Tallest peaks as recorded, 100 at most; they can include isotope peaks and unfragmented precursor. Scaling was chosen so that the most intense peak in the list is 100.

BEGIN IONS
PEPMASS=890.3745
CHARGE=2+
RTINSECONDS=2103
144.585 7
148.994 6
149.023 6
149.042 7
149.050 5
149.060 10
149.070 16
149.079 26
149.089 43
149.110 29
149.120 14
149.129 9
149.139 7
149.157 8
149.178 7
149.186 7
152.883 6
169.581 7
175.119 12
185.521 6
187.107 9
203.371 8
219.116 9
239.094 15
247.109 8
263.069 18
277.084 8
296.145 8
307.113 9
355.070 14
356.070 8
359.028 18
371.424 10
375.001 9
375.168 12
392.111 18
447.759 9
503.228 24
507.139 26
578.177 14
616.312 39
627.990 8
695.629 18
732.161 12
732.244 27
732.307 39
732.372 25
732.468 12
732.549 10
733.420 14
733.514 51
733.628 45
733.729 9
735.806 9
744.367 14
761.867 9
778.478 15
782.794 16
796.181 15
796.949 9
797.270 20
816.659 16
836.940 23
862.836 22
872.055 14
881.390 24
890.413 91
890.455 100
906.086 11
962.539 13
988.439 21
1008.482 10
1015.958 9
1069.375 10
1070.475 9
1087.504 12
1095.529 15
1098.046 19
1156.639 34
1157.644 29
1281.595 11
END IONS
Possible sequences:
1. M(ox)VQQLQEDVDM(ox)EDAP	0.90
Theoretical neutral mass: 1778.7339 Da; Error: +0.3 ppm; Intensity explained: 11%; Backbone bonds with an ion: 8 of 14; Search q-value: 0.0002; Source protein: Probable ribosome biogenesis protein RLP24 (RSL24D1, Q9UHA3); Location: 149-163; Taxon: Homo sapiens
Identified fragments:
187.107	y2
219.116	a2
247.109	b2
375.168	b3
503.228	b4
616.312	b5
744.367	b6
988.439	b8
1070.475	b9-17
1087.504	b9

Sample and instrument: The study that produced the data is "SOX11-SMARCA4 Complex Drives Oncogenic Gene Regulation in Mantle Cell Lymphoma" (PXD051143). Species: Homo sapiens. Sample conditions: strain: JVM2; material: nuclear protein extract; genotype: BioID2 only (control); treatment: doxycycline 0.1 ug/mL and biotin 50 uM; time: 24 h; extract: streptavidin pull-down of biotinylated proteins. Digestion enzyme: trypsin. Fragment spectra were generated by HCD and measured on Orbitrap Fusion Lumos.